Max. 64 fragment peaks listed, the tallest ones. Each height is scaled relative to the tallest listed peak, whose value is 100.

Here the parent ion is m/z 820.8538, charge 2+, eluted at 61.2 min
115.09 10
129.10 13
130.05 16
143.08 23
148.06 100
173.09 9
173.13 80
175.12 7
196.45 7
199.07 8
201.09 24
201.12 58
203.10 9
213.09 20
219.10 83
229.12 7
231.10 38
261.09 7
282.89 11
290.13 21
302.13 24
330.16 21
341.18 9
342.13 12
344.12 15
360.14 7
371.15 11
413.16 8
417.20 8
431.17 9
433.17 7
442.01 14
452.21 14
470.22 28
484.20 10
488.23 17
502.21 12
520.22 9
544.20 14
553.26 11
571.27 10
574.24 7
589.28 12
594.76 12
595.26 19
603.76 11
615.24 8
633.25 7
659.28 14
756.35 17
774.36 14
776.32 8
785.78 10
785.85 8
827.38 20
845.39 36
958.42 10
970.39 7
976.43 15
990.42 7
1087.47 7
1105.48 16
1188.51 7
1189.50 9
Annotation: y1 148.06; y2 219.10; a2 173.13; b2 201.12; internal ET 231.10; b9 845.39; b5-H2O 470.22; internal TEA 302.13; y2-H2O 201.09; internal AA 143.08; b3 330.16; y3 290.13; b9-H2O 827.38; internal ET-H2O 213.09; b5 488.23; b8-H2O 756.35; y1-H2O 130.05; b8 774.36; internal ETE-H2O 342.13; y5-H2O 502.21; b6 589.28; b6-H2O 571.27; internal AA-CO 115.09; internal ET-CO 203.10; y5 520.22; internal ETEA 431.17; internal AT 173.09; b4 417.20; internal VE 229.12; internal ETE 360.14
Best candidate: TVESATGQAM[Oxidation]ETEAAE 0.99
PTMs: oxidation on M10
Elemental formula: C64H105N17O31S
Matched intensity: 69%
Bonds covered: 11 of 15
Protein match: Proliferation-associated 2G4, b (pa2g4b, A0A671VN43)

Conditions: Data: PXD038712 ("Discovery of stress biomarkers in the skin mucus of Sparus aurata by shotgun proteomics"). Taxonomy: Sparus aurata. Experimental condition: material: skin mucus; treatment: repeated net-handling. Peptides were produced with trypsin as the protease. Analysis was carried out on Q Exactive.